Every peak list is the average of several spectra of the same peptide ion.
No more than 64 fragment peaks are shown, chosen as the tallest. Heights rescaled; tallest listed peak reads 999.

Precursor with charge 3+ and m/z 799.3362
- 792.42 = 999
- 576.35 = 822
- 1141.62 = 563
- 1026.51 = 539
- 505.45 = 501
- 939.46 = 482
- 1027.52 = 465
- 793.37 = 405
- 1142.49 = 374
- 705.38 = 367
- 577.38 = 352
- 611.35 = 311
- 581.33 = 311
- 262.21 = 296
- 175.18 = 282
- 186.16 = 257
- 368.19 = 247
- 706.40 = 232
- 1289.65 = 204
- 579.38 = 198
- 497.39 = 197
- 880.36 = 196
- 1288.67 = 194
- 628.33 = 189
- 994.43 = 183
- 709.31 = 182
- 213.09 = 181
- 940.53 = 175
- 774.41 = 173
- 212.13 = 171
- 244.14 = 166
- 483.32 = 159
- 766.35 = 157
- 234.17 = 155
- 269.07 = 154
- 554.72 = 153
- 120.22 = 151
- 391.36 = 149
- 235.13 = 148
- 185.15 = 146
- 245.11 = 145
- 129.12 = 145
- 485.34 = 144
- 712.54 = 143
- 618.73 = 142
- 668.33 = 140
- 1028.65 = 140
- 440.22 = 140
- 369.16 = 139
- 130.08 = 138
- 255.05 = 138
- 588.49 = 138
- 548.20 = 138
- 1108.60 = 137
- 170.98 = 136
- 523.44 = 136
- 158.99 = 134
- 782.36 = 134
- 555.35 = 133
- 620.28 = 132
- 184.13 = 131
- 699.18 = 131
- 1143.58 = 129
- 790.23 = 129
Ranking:
1. KGS(ph)IDGAGNNNFDSFSEAGWSR (prob. 99%)
Modified residues: phosphorylation on S3
Theoretical neutral mass: 2394.9866 Da
Share of listed intensity explained: 66%
Bond coverage: 16 of 21
Residues the ladder does not order: K1-G2, S3-D5, G6-A7, G19-W20
Peaks accounted for: 120.22 (Imm-F), 175.18 (y1), 186.16 (b2), 262.21 (y2), 368.19 (b4-H3PO4), 483.32 (b5-H3PO4), 505.45 (y4), 554.72 (b11++), 576.35 (y5), 577.38 (y5 M+1), 579.38 (b12-H3PO4++), 581.33 (b5), 611.35 (b7-H3PO4), 620.28 (b6-H2O), 628.33 (b12++), 668.33 (b8-H3PO4), 705.38 (y6), 709.31 (b7), 766.35 (b8), 774.41 (y7-H2O), 782.36 (b9-H3PO4), 792.42 (y7), 793.37 (y7 M+1), 880.36 (b9), 939.46 (y8), 940.53 (y8 M+1), 994.43 (b10), 1026.51 (y9), 1108.60 (b11), 1141.62 (y10), 1142.49 (y10 M+1), 1288.67 (y11)

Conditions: Organism of origin: Zea mays. Peptide fragmentation: HCD. Fragment m/z values are accurate only to about 0.5.